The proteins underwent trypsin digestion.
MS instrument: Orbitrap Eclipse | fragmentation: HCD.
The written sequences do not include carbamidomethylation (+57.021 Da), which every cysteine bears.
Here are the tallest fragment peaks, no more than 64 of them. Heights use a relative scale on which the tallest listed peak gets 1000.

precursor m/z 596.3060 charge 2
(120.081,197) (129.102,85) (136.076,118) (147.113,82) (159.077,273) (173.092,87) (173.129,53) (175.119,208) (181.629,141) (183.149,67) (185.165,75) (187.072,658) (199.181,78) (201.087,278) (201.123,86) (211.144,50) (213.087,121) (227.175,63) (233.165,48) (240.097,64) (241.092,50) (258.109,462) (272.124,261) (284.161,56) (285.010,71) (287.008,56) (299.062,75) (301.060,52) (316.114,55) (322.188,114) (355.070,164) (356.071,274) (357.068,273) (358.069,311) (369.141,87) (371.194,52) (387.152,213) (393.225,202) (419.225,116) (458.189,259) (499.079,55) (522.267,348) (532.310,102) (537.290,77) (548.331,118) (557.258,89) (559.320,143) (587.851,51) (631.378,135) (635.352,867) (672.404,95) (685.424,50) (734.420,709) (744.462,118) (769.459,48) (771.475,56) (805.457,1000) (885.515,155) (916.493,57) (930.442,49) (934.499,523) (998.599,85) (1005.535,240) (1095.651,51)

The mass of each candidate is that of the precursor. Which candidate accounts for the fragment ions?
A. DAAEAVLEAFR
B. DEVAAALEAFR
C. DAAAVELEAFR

Best fit: A

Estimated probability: 0.99
Annotated peaks: imm. F (120.081), a2+ (159.077), int AE-CO (173.092), y1+ (175.119), b2+ (187.072), int AE (201.087), b3-H2O+ (240.097), b3+ (258.109), int AAE (272.124), y2+ (322.188), b4-H2O+ (369.141), int AEAV (371.194), b4+ (387.152), y3+ (393.225), b5+ (458.189), y4+ (522.267), b6+ (557.258), y5+ (635.352), y6+ (734.420), y7+ (805.457), y8-H2O+ (916.493), y8+ (934.499), y9+ (1005.535)